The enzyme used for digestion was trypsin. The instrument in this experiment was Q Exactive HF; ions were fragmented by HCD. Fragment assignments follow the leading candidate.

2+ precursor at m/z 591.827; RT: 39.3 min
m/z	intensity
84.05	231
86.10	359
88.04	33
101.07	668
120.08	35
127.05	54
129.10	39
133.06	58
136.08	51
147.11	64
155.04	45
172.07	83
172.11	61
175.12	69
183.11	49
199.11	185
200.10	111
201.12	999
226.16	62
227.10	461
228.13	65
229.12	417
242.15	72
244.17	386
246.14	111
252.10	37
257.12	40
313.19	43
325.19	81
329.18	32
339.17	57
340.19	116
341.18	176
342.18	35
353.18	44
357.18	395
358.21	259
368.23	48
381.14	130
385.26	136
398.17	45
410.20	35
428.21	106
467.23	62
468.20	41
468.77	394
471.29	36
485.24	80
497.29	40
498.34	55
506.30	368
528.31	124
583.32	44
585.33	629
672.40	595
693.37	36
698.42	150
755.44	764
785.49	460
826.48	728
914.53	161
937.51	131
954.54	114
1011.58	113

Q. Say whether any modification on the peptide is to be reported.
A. No reportable modification.

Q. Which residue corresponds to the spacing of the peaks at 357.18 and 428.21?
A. The separation is 71.03, consistent with alanine (A) at residue mass 71.04.

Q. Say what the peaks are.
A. 147.11 [y1], 244.17 [y2], 358.21 [y3], 471.29 [y4], 528.31 [y5], 585.33 [y6], 698.42 [y7], 755.44 [y8], 826.48 [y9], 954.54 [y10], 229.12 [b2], 357.18 [b3], 428.21 [b4], 485.24 [b5], 129.10 [y1-H2O], 226.16 [y2-H2O], 341.18 [y3-NH3], 937.51 [y10-NH3], 339.17 [b3-H2O], 410.20 [b4-H2O], 467.23 [b5-H2O], 468.20 [b5-NH3], 88.04 [a1], 201.12 [a2], 329.18 [a3], 172.11 [internal-QA-CO], 200.10 [internal-QA], 228.13 [internal-IN], 242.15 [internal-LQ], 257.12 [internal-QAG], 313.19 [internal-LQA], 325.19 [internal-INP], 84.05 [immonium Q-NH3], 86.10 [immonium L/I], 101.07 [immonium Q]

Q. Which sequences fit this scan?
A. DLQAGLGGINPK
Match probability: 99%

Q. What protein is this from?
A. Slr1853 protein (slr1853, P73604), residues 13 to 24.